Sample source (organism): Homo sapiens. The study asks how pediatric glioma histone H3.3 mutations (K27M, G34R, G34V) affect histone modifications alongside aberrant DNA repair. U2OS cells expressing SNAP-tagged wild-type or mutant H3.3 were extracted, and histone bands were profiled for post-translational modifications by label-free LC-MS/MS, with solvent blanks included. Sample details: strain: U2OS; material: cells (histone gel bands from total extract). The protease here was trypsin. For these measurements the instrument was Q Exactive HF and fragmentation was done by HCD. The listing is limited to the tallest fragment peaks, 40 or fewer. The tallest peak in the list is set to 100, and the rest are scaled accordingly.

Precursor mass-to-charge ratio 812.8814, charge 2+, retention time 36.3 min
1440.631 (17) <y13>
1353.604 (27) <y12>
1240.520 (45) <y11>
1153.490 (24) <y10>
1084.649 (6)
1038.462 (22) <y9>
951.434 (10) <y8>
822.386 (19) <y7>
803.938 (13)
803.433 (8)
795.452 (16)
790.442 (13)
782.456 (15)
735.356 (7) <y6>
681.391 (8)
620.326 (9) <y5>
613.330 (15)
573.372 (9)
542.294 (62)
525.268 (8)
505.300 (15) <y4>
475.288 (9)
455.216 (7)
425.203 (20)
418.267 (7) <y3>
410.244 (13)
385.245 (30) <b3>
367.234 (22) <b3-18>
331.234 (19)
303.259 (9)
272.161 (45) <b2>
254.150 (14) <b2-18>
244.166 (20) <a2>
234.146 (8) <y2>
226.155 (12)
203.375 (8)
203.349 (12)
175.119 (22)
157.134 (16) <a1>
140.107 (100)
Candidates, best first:
- K[+56.0262]SLSDSESDDSK[+56.0262]SK (85%)
PTMs: propionylation on K1 and propionylation on K12; Elemental formula: C65H109N17O31; Calculated monoisotopic mass: 1623.7475 Da; Precursor mass error: +0.4 ppm; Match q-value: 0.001; Protein match: Chromobox protein homolog 3 (CBX3, Q13185); Location: 92-105; Species: Homo sapiens; Measured neutral mass: 1623.748 Da